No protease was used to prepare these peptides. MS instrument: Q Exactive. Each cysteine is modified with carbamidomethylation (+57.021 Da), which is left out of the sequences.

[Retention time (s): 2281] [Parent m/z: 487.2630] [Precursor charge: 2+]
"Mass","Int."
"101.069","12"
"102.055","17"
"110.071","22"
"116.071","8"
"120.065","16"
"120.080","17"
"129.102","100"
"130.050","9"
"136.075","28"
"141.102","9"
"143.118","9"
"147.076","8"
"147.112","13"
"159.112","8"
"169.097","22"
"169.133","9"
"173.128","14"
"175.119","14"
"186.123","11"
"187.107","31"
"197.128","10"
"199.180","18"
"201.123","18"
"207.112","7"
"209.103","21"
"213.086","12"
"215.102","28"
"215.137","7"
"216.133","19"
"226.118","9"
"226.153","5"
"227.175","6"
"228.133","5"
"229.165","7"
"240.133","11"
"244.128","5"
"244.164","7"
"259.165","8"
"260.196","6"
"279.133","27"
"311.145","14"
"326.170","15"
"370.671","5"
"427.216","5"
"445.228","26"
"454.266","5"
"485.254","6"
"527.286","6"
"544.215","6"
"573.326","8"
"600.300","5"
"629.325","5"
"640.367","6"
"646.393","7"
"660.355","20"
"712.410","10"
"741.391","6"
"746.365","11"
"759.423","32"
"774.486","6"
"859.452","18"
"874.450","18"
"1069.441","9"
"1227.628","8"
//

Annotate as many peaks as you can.
120.065,y1 +T
445.228,y4 +PDL
573.326,y5 +K
660.355,y6 +S
759.423,y7 +V
874.450,y8 +D
215.102,b2 +VD
102.055,y1-H2O
215.137,y2-H2O
427.216,y4-H2O
187.107,a2
326.170,PDL internal
454.266,KPDL internal

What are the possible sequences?
VDVSKPDLT [99%]

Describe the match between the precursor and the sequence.
That is an error of -1.4 ppm, since the calculated m/z is 487.2637.

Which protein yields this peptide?
Vimentin (Vim, P20152), residues 258 to 266.

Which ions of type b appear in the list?
b2.

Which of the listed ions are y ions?
y1, y4, y5, y6, y7 and y8.